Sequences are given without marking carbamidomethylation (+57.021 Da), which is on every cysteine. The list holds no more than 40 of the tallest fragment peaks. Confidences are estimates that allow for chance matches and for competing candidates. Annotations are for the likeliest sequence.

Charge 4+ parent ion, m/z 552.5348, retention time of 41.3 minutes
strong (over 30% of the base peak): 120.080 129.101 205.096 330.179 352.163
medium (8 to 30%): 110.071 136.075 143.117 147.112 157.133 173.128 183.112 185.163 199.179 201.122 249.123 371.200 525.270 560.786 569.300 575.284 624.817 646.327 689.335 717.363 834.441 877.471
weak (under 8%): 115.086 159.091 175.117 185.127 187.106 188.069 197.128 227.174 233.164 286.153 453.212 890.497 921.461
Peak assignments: 120.08 Imm-F, 129.10 y1-H2O, 689.34 b13 2+, 183.11 b2-NH3, 717.36 y7, 646.33 y6, 624.82 b12 2+, 110.07 Imm-H, 560.79 b11 2+, 575.28 y5, 525.27 b10 2+, 371.20 y3, 147.11 y1, 921.46 b9
Candidate peptides:
  KAAIDDAVHQAQELAAGFHSK	confident, 99%
PTMs: none | Formula: C96H151N29O31 | Theoretical neutral mass: 2206.1131 Da | Precursor mass error: -1.4 ppm | Matched intensity: 44% | Neutral mass: 2206.110 Da | Order not fixed by the main ion series: K1-H9, G17-F18, H19-S20

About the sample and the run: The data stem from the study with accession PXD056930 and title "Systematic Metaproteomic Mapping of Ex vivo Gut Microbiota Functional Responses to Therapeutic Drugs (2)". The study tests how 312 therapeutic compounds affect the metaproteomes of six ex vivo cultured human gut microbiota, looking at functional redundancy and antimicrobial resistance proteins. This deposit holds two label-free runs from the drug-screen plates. The digest was prepared with trypsin. The instrument in this experiment was Orbitrap Exploris 480; ions were fragmented by HCD.